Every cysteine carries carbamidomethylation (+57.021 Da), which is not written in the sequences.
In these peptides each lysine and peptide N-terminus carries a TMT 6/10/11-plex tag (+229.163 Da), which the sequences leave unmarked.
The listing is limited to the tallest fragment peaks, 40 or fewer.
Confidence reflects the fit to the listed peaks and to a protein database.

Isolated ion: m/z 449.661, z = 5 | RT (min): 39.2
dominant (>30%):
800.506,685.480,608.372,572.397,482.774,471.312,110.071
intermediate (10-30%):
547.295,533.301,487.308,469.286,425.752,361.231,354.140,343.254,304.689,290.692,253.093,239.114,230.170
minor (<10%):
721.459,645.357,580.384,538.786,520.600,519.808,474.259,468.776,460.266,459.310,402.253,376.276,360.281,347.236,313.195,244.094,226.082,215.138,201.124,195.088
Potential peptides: {"LQHLENELTHDIIT(-18.01)K": "fairly high"}
PTMs: dehydration on T14
Molecular formula: C95[13C]8H168N24[15N]2O29
Matched intensity: 87%
Cleavages seen: 14 of 14
Protein match: Alpha-1-antitrypsin (SERPINA1, P01009)
Peak labels:
110.071 → H immonium
471.312 → b2
572.397 → y3
482.774 → b6^2+
608.372 → b3
685.480 → y4
800.506 → y5
547.295 → b7^2+
425.752 → b5^2+
304.689 → b3^2+
253.093 → internal HD
469.286 → y6^2+
230.170 → tag ion
239.114 → internal TH
343.254 → b1
354.140 → internal THD
361.231 → b4^2+
459.310 → y2
376.276 → y1
313.195 → y6^3+
520.600 → b11^3+
645.357 → b9-18^2+
215.138 → internal LT
519.808 → y7^2+
721.459 → b4
244.094 → internal EN
538.786 → b7-17^2+
474.259 → b6-17^2+
226.082 → internal EN-18

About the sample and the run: Organism of origin: Homo sapiens. Sample conditions: material: vitreous humor. Peptides were generated by digestion with trypsin. Acquisition: HCD on Orbitrap Exploris 480.